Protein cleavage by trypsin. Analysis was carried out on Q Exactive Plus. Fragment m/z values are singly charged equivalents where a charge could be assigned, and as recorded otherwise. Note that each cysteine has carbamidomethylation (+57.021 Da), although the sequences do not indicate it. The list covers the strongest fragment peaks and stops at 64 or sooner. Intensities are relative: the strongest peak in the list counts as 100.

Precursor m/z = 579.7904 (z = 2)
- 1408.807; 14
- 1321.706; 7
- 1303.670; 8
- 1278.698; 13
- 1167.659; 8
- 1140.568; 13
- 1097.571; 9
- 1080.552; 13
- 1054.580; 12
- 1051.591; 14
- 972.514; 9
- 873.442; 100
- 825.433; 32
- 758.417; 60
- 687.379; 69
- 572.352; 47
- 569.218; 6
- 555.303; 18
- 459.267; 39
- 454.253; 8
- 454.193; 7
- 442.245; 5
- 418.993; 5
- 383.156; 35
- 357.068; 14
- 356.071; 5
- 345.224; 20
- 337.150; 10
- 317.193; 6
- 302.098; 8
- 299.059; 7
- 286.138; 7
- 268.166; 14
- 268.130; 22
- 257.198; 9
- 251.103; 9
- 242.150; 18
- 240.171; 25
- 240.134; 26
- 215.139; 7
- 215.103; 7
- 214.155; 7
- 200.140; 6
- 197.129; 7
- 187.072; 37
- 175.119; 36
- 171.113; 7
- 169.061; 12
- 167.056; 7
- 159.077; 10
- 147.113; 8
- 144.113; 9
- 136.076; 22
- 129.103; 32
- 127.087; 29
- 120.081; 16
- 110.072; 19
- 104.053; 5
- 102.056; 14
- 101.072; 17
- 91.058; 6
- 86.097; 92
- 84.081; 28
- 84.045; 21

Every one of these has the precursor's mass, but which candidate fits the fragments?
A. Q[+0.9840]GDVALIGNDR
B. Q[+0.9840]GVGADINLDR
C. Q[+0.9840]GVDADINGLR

Option: C; peptide: Q[+0.9840]GVDADINGLR.

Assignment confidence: 99%
Fragment assignments:
873.442 → y(8)
86.097 → imm L/I
687.379 → y(6)
758.417 → y(7)
572.352 → y(5)
459.267 → y(4)
187.072 → b(2)
175.119 → y(1)
383.156 → b(4)-18
268.130 → b(3)-18
345.224 → y(3)
102.056 → a(1)
169.061 → b(2)-18
159.077 → a(2)
972.514 → y(9)
302.098 → internal DAD
454.193 → b(5)-18
215.103 → internal VD
286.138 → b(3)
171.113 → internal GL
569.218 → b(6)-18
442.245 → y(4)-17